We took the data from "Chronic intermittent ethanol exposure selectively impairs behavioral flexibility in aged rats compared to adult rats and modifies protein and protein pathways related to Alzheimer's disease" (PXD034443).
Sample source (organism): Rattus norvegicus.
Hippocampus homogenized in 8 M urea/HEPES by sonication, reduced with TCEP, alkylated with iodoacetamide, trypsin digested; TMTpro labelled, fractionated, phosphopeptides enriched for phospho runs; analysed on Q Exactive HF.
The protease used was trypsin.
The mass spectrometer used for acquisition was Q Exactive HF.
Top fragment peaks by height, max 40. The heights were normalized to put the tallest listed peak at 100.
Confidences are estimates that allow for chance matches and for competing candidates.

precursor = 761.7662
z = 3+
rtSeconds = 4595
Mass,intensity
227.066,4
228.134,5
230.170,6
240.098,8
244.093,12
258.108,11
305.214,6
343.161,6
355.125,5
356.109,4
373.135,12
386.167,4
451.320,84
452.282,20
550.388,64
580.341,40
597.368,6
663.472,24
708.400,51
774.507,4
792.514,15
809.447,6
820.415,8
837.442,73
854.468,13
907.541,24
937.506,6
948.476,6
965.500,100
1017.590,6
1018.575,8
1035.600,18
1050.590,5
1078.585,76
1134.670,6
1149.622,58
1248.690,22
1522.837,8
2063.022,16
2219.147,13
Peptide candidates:
  [+304.2071]-FQQEQLAVQDELVK[+304.2071] [99%]
Bond coverage: 13 of 13
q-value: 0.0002
From protein: MICOS complex subunit Mic25 (Chchd6, D4A7N1)
Location: 118-131
Organism: Rattus norvegicus
Observed mass: 2282.277 Da
Residues the ladder does not order: none
Fragment assignments: 228.13 VQ internal | 240.10 QE-H2O internal | 244.09 QD internal | 258.11 QE internal | 305.21 cleaved tag | 343.16 VQD internal | 355.13 QDE-H2O internal | 373.14 QDE internal | 386.17 QQE internal | 451.32 y1 | 452.28 b1 | 550.39 y2 | 580.34 b2 | 663.47 y3 | 708.40 b3 | 774.51 y4-H2O | 792.51 y4 | 809.45 a4 | 820.42 b4-NH3 | 837.44 b4 | 907.54 y5 | 937.51 a5 | 948.48 b5-NH3 | 965.50 b5 | 1017.59 y6-H2O | 1018.58 y6-NH3 | 1035.60 y6 | 1050.59 a6 | 1078.59 b6 | 1134.67 y7 | 1149.62 b7 | 1248.69 b8